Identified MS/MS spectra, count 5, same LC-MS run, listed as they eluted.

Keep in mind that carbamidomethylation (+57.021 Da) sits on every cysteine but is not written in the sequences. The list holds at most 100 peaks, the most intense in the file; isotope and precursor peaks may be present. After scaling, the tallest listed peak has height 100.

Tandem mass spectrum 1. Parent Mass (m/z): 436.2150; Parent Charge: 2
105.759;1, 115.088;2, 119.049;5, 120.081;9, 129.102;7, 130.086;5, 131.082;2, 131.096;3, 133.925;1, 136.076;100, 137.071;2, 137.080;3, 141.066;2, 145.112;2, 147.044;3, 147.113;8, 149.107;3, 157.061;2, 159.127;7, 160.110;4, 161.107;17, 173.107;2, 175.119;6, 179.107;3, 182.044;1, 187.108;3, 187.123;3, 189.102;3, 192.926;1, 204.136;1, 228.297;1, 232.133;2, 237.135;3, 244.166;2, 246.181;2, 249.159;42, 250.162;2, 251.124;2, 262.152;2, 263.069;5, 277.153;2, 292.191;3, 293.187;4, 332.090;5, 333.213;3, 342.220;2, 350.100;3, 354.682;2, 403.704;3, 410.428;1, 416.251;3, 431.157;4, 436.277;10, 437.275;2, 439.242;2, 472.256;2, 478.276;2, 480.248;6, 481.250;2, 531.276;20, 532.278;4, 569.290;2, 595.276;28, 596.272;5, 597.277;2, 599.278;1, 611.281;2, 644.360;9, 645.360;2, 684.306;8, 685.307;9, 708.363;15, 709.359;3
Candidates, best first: {"YIDM[+15.9949]SVK": 0.99}
Fragment assignments: [(147.113, "y1"), (246.181, "y2"), (333.213, "y3"), (480.248, "y4"), (595.276, "y5"), (708.363, "y6"), (354.682, "y6 2+"), (277.153, "b2"), (129.102, "y1-H2O"), (130.086, "y1-NH3"), (416.251, "y4-CH4SO"), (531.276, "y5-CH4SO"), (644.360, "y6-CH4SO"), (249.159, "a2"), (187.108, "int(SV)"), (263.069, "int(DM[+15.9949])"), (332.090, "int(DM[+15.9949]S-H2O)"), (350.100, "int(DM[+15.9949]S)"), (136.076, "Y immonium"), (137.080, "Y immonium isotope"), (250.162, "a2 isotope"), (481.250, "y4 isotope"), (532.278, "y5-CH4SO isotope"), (645.360, "y6-CH4SO isotope")]

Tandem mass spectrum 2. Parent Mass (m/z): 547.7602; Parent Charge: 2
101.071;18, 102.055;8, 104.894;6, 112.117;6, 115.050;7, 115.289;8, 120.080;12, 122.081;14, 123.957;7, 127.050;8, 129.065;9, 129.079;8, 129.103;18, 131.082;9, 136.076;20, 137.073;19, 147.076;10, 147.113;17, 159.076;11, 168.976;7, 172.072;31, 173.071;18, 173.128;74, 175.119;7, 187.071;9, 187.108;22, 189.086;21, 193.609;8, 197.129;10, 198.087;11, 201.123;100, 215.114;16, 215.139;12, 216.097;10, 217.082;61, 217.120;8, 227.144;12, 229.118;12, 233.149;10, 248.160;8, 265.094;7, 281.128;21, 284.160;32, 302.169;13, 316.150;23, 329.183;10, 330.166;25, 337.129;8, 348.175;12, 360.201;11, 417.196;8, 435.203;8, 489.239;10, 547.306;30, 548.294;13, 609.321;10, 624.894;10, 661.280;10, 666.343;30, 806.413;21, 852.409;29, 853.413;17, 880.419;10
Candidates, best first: {"GGGAGEGFDVTK": 0.90}
Species: Physcomitrium patens
Fragment assignments: [(147.113, "y1"), (248.160, "y2"), (609.321, "y5"), (666.343, "y6"), (852.409, "y8"), (115.050, "b2"), (172.072, "b3"), (129.103, "y1-H2O"), (102.055, "E immonium"), (120.080, "F immonium"), (853.413, "y8 isotope")]

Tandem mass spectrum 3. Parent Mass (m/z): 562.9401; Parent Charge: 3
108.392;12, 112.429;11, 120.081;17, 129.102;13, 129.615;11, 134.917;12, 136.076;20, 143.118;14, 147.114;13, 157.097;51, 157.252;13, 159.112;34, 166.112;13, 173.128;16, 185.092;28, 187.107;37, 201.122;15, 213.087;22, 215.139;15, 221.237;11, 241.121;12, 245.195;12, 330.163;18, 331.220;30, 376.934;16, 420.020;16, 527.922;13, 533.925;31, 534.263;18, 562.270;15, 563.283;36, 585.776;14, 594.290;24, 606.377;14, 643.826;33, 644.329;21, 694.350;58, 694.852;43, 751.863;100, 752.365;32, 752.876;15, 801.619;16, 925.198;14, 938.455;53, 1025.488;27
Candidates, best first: {"SPDTVQEIQDQDRR": 0.90}
Species: Physcomitrium patens
Fragment assignments: [(331.220, "y2"), (166.112, "y2 2+"), (594.290, "y9 2+"), (643.826, "y10 2+"), (694.350, "y11 2+"), (751.863, "y12 2+"), (533.925, "y13 3+"), (185.092, "b2"), (585.776, "y9-NH3 2+"), (157.097, "a2"), (534.263, "y13 3+ isotope"), (644.329, "y10 2+ isotope"), (694.852, "y11 2+ isotope"), (752.365, "y12 2+ isotope")]

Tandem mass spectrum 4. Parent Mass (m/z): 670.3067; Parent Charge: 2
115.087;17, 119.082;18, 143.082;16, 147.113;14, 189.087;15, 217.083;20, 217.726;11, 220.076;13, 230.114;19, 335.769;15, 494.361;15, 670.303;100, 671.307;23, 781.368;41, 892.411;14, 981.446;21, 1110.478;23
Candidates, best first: {"AASEAEGEFDSVK": 0.90}
Species: Physcomitrium patens
Fragment assignments: [(147.113, "y1"), (781.368, "y7"), (981.446, "y9"), (1110.478, "y10"), (143.082, "b2"), (230.114, "b3"), (892.411, "y8-H2O"), (115.087, "a2"), (670.303, "prec 2+"), (189.087, "int(SE-CO)"), (217.083, "int(SE)")]

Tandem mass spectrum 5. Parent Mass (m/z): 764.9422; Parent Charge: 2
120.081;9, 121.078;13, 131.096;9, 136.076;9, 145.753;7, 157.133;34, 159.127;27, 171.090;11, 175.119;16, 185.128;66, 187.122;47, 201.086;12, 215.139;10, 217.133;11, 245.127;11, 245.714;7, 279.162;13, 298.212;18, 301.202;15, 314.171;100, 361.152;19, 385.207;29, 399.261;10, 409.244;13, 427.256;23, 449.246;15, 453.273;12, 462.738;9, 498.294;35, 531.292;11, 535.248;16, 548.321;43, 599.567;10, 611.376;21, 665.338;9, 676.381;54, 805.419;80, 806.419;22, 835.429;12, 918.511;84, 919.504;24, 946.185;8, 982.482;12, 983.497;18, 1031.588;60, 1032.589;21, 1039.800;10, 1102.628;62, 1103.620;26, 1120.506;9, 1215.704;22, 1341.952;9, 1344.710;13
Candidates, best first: {"LAELALLEQPYIR": 0.99}
Fragment assignments: [(175.119, "y1"), (548.321, "y4"), (676.381, "y5"), (805.419, "y6"), (918.511, "y7"), (1031.588, "y8"), (1102.628, "y9"), (1215.704, "y10"), (185.128, "b2"), (314.171, "b3"), (427.256, "b4"), (498.294, "b5"), (611.376, "b6"), (531.292, "y4-NH3"), (409.244, "b4-H2O"), (157.133, "a2"), (399.261, "a4"), (201.086, "int(AE)"), (298.212, "int(LAL)"), (385.207, "int(AELA)"), (136.076, "Y immonium"), (806.419, "y6 isotope"), (1032.589, "y8 isotope")]

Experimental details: The sample derives from Physcomitrium patens. 15N metabolic labelling of protonema, mill homogenisation, SDS extraction, FASP tryptic digestion; nanoLC C18 50 cm gradient on Q Exactive Plus, positive mode, top-12 HCD data-dependent acquisition. The sample: material: protonema; treatment: high light; time: 1 h; mixed genotypes: wild type background (plastid roGFP2 sensor line) and gr1 knockout. The protease here was trypsin. The experiment used HCD for fragmentation.